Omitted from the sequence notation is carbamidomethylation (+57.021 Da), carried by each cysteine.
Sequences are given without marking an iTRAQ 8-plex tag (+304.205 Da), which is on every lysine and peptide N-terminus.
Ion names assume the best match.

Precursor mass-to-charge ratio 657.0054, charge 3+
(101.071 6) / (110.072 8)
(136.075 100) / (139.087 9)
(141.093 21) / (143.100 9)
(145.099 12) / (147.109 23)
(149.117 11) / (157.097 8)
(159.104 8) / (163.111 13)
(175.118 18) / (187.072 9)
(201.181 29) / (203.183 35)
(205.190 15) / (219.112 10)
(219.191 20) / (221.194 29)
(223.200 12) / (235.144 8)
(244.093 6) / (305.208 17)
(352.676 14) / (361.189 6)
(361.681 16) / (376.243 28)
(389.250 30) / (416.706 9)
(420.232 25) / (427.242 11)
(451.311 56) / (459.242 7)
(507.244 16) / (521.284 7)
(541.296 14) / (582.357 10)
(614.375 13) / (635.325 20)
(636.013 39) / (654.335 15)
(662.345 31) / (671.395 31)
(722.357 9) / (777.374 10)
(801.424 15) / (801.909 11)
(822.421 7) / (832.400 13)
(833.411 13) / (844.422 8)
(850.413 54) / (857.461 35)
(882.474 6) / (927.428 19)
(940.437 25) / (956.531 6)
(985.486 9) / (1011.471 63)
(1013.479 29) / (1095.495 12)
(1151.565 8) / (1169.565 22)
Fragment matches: imm. Q (101.071); imm. Y (136.075); internal GEG (244.093); whole tag (305.208); b1 (420.232); y1 (451.311); b2 (521.284); y2 (614.375); b3 (635.325); y3 (671.395); b4 (722.357); a5 (822.421); b5-H2O (832.400); b5-H2O M+1 (833.411); b5 (850.413); y5 (857.461); y6 (956.531); a6 (985.486); b6 (1013.479); b8-H2O (1151.565); b8 (1169.565)
Leading candidate: DTNSQYVGEGYK
Posterior probability: 99%
Modified residues: only the fixed ones
Calculated monoisotopic mass: 1968.0050 Da
Intensity explained: 40%
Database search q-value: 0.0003
Source protein: Metalloendopeptidase (C7M84_016044, A0A423SP21)
Location: 61-72

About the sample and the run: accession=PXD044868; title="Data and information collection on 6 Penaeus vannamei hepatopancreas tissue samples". The sample was sourced from Penaeus vannamei. Protease used: trypsin. Instrument of acquisition: Q Exactive HF.